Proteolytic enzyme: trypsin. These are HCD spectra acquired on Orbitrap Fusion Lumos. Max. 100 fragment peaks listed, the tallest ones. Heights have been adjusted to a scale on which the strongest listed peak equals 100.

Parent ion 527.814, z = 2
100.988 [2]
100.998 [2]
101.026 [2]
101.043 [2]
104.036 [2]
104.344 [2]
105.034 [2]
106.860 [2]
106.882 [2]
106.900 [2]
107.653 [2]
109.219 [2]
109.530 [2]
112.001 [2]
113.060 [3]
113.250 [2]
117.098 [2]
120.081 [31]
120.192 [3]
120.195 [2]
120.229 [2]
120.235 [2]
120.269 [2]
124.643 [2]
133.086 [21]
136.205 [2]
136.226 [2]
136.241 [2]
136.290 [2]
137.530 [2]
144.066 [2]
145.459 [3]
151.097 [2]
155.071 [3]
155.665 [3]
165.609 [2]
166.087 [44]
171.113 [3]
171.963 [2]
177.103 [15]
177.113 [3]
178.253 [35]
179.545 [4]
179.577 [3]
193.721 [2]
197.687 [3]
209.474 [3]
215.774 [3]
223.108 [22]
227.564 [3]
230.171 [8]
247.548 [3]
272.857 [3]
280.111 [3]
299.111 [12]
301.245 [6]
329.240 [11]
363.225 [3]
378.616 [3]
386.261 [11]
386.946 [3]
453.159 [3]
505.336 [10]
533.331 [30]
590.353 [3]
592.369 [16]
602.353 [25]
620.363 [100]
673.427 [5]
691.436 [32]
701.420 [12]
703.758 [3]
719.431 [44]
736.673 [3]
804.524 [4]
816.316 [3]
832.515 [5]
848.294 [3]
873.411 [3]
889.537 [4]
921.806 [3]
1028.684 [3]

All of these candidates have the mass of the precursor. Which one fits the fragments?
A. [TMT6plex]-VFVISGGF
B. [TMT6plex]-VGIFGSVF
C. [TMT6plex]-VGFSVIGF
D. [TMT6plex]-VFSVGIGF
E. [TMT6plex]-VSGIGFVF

[TMT6plex]-VGFSVIGF (C). The b and y ions that match come to 5 for A, 4 for B, 9 for C, 6 for D and 3 for E.

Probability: 99%
Matched peaks:
- y1+, 166.087
- y2+, 223.108
- b1+, 329.240
- b2+, 386.261
- b3+, 533.331
- b4+, 620.363
- b5+, 719.431
- b6+, 832.515
- b7+, 889.537
- b4-H2O+, 602.353
- b5-H2O+, 701.420
- a1+, 301.245
- a3+, 505.336
- a4+, 592.369
- a5+, 691.436
- a6+, 804.524
- internal IG, 171.113
- imm(F), 120.081
- intact tag, 230.171